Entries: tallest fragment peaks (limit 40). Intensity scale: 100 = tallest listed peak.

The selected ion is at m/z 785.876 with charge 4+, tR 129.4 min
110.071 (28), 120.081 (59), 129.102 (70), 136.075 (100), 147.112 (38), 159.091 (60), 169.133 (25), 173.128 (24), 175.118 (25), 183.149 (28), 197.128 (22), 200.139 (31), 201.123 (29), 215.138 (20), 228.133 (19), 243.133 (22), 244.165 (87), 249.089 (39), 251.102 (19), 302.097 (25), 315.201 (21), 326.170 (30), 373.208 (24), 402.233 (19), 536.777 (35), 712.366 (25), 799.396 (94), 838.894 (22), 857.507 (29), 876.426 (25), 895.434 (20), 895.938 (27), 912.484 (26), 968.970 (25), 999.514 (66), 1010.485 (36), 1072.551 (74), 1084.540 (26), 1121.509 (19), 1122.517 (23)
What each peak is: 147.112 y1, 244.165 y2, 315.201 y3, 402.233 y4, 712.366 y6, 799.396 y7, 912.484 y8, 999.514 y9, 129.102 y1-18, 173.128 int SI-28, 201.123 int SI, 215.138 int ID[Methyl]-28, 243.133 int ID[Methyl], 251.102 int SY, 110.071 Imm-H, 120.081 Imm-F, 136.075 Imm-Y, 159.091 Imm-W
Assignment: M[Oxidation]SEPHWAHLDYKPID[Methyl]YQSISYFSAPK [outside chance]; alternatively M[Oxidation]SEPHWAHLD[Methyl]YKPIDYQSISYFSAPK [outside chance]; alternatively M[Oxidation]SE[Methyl]PHWAHLDYKPIDYQSISYFSAPK [outside chance]
The fragments leave the site open.

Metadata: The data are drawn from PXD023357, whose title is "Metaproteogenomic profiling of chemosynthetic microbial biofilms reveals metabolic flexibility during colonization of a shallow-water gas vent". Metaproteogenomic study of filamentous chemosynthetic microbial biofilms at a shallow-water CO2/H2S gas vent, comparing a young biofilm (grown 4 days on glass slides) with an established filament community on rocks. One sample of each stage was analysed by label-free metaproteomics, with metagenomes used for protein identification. Proteins were digested with trypsin.